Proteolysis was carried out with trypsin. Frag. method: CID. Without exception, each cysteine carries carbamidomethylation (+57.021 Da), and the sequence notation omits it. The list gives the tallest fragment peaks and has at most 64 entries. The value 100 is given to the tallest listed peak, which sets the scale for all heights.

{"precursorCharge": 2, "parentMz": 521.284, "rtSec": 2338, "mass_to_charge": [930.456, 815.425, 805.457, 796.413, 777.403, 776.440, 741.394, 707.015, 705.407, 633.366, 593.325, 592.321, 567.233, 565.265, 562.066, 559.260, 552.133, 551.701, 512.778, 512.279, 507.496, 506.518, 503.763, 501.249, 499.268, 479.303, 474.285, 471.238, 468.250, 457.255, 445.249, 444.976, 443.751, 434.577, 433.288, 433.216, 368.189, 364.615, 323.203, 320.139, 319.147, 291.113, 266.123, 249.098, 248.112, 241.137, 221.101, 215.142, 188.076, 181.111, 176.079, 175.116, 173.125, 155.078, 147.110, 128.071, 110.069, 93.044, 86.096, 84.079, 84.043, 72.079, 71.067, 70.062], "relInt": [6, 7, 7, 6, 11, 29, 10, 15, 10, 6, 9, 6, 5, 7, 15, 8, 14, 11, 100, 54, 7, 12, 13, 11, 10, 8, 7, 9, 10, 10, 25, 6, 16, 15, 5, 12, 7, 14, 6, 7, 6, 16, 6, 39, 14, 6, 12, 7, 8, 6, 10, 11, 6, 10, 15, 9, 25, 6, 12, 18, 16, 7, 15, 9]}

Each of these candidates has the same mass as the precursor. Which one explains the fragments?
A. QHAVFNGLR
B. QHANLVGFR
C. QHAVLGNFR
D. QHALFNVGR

Answer: D (QHALFNVGR).

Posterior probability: 99%
Peak annotations: immonium V (72.079), immonium Q-NH3 (84.043), immonium L/I (86.096), immonium H (110.069), y1 (175.116), b2-H2O (248.112), b2-NH3 (249.098), b2 (266.123), b3-H2O (319.147), b3-NH3 (320.139), b4-NH3 (433.216), y4 (445.249), y8++ (457.255), p-H2O++ (512.279), p-NH3++ (512.778), y5 (592.321), y6 (705.407), y7 (776.440)